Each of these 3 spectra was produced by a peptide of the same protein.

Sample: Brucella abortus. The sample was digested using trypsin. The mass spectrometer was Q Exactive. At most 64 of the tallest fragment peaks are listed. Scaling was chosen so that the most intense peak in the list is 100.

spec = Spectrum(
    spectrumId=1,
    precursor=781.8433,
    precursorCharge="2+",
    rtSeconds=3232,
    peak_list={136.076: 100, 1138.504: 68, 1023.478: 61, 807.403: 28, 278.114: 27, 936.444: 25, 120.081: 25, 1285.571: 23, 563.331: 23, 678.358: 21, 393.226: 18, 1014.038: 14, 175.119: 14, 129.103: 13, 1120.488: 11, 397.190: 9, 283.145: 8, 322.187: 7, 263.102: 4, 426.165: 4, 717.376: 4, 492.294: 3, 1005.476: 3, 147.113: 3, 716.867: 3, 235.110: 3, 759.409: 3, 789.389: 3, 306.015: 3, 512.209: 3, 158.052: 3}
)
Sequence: GGYFDSEEDAVAFR
Confidence in the match: 99%
Ions assigned:
- 175.119: y1
- 322.187: y2
- 393.226: y3
- 492.294: y4
- 563.331: y5
- 678.358: y6
- 807.403: y7
- 936.444: y8
- 1023.478: y9
- 1138.504: y10
- 1285.571: y11
- 278.114: b3
- 789.389: y7-H2O
- 1120.488: y10-H2O
- 235.110: FD-CO internal
- 263.102: FD internal
- 426.165: YFD internal
- 120.081: imm. F
- 136.076: imm. Y

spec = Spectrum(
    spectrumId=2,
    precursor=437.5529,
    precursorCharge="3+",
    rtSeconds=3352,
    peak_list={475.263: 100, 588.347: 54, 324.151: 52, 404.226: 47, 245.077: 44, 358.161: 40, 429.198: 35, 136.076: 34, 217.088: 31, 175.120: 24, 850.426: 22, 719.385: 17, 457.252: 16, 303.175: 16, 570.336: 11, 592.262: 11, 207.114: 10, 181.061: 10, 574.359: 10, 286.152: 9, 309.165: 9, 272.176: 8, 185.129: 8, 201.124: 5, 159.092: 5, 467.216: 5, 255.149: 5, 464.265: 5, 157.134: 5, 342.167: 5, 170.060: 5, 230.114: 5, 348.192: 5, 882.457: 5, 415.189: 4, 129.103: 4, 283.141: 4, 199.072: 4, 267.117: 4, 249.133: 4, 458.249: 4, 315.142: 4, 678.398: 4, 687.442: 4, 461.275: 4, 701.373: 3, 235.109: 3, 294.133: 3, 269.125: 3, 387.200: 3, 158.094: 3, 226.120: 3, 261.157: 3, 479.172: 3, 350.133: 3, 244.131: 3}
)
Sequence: DELAYMLATQR
Confidence in the match: 99%
Ions assigned:
- 175.120: y1
- 303.175: y2
- 404.226: y3
- 475.263: y4
- 588.347: y5
- 719.385: y6
- 882.457: y7
- 245.077: b2
- 358.161: b3
- 429.198: b4
- 592.262: b5
- 158.094: y1-NH3
- 286.152: y2-NH3
- 387.200: y3-NH3
- 457.252: y4-H2O
- 570.336: y5-H2O
- 701.373: y6-H2O
- 157.134: LA-CO internal
- 185.129: LA internal
- 207.114: AY-CO internal
- 230.114: TQ internal
- 235.109: AY internal
- 348.192: LAY internal
- 136.076: imm. Y

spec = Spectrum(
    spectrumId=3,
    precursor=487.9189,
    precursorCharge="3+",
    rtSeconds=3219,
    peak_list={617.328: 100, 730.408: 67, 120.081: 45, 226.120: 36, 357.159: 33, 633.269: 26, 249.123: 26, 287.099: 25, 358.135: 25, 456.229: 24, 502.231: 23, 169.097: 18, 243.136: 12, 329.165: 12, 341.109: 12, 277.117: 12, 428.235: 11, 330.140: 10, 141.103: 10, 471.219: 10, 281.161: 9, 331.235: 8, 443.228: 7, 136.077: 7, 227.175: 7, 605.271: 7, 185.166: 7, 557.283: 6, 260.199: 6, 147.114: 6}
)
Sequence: FEPAGMVIGNDAIK
Confidence in the match: 99%
Ions assigned:
- 147.114: y1
- 260.199: y2
- 331.235: y3
- 617.328: y6
- 730.408: y7
- 277.117: b2
- 502.231: b5
- 633.269: b6
- 249.123: a2
- 141.103: PA-CO internal
- 169.097: PA internal
- 226.120: PAG internal
- 287.099: GND internal
- 357.159: PAGM internal
- 358.135: GNDA internal
- 456.229: PAGMV internal
- 120.081: imm. F

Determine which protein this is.
Vitamin B12-dependent ribonucleotide reductase (BruAb1_1048, Q57D87).

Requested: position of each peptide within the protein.
GGYFDSEEDAVAFR (127-140), DELAYMLATQR (141-151), FEPAGMVIGNDAIK (1047-1060).

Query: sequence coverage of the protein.
In residues: 39 of 1260, or 3%.